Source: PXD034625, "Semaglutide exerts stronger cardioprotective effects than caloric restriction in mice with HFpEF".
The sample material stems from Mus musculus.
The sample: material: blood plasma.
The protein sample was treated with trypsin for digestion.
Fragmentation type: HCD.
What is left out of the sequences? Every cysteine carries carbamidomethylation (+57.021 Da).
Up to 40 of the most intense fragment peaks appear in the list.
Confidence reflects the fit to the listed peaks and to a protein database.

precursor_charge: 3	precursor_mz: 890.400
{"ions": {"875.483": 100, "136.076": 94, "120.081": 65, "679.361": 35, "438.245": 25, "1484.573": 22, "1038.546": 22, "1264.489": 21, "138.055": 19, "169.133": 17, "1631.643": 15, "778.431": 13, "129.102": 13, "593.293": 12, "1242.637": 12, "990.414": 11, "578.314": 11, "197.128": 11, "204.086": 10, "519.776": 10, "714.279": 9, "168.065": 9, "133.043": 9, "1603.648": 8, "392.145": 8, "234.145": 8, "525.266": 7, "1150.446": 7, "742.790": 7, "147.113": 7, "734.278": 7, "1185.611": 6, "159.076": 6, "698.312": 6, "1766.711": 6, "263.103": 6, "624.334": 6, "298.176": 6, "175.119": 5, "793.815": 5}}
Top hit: SDD(-h2o)EIRYECNYGFYPVTGSTVSK (prob. 0.30) or SD(-h2o)DEIRYECNYGFYPVTGSTVSK (prob. 0.30) or S(-h2o)DDEIRYECNYGFYPVTGSTVSK (prob. 0.15) or SDDE(-h2o)IRYECNYGFYPVTGSTVSK (prob. 0.10)
Precursor neutral mass: 2668.178 Da
Fragment assignments (best match):
120.081	imm. F
129.102	y1-H2O
133.043	imm. C(cam)
136.076	imm. Y
147.113	y1
159.076	internal TG
169.133	internal PV-CO
197.128	internal PV
234.145	y2
298.176	internal PVT
438.245	y9 2+
519.776	y10 2+
578.314	y6
679.361	y7
698.312	b6
714.279	b11 2+
734.278	b12-NH3 2+
742.790	b12 2+
778.431	y8
875.483	y9
990.414	b8
1038.546	y10
1150.446	b9
1185.611	y11
1242.637	y12
1264.489	b10
1484.573	b12
1603.648	a13
1631.643	b13